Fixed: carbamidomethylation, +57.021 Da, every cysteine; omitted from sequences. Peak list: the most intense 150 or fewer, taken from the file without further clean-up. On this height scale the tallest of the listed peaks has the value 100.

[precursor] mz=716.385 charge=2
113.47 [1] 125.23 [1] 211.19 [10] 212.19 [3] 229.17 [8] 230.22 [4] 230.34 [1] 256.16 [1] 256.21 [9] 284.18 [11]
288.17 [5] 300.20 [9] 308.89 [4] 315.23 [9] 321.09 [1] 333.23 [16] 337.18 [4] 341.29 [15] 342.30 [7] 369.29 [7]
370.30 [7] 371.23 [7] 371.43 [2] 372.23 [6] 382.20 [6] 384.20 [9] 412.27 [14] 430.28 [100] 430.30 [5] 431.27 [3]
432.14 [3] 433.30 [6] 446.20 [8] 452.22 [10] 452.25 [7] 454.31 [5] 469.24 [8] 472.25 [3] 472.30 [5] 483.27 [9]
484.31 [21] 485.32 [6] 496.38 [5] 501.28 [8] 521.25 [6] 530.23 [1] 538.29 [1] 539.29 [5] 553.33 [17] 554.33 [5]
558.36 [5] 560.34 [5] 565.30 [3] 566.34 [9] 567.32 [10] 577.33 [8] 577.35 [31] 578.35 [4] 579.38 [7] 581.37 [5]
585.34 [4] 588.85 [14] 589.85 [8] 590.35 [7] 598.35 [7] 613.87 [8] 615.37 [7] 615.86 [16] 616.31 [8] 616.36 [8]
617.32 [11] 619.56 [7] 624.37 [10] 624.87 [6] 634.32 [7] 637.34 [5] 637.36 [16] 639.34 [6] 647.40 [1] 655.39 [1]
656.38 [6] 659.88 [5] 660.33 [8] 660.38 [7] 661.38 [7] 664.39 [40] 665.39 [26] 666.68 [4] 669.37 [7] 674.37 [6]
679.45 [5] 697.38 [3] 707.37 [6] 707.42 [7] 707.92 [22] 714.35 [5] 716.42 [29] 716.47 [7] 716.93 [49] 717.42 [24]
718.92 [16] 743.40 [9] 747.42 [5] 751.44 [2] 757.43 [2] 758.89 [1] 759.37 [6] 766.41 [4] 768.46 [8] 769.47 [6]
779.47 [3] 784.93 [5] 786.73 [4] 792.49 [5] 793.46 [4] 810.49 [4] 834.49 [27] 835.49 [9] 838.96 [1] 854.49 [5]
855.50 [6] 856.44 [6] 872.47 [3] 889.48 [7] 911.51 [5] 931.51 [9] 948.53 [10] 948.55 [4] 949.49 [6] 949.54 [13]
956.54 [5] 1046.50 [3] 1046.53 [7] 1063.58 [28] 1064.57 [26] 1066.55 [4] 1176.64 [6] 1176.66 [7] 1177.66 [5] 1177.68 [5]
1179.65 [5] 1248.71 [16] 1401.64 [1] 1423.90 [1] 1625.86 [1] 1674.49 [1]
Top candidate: LAAIDNGLSFPWK [99%]
Mods: none
Elemental formula: C68H102N16O18
Matched intensity: 37%
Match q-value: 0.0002
Source protein: Phosphatidylinositol 4-kinase LSB6 (LSB6, P42951)
Position in protein: 409-421
Species: Saccharomyces cerevisiae
Neutral mass: 1430.755 Da
Stretches of unproven order: W12-K13
Fragment annotation:
  256.21 b_3
  315.23 y_2-H2O
  333.23 y_2
  341.29 a_4
  369.29 b_4
  412.27 y_3-H2O
  430.28 y_3
  484.31 b_5
  485.32 b_5 iso1
  560.34 y_4-NH3
  577.35 y_4
  578.35 y_4 iso1
  581.37 b_6-NH3
  588.85 y_10++
  598.35 b_6
  624.37 y_11++
  637.36 b_7-H2O
  655.39 b_7
  660.33 y_12++
  664.39 y_5
  707.42 prec-H2O++
  751.44 b_8-NH3
  759.37 y_6-H2O
  768.46 b_8
  834.49 y_7
  835.49 y_7 iso1
  855.50 b_9
  931.51 y_8-NH3
  948.53 y_8
  1046.53 y_9-NH3
  1063.58 y_9
  1176.66 y_10
  1177.66 y_10 iso1

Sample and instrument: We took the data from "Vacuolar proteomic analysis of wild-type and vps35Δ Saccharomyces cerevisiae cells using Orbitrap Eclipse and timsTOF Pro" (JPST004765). The sample was obtained from Saccharomyces cerevisiae. Experimental condition: strain: BY4741; material: isolated vacuoles; genotype: wild type; time: stationary phase. Digestion was done with trypsin. Fragment masses are of low resolution, good to about 0.5 m/z.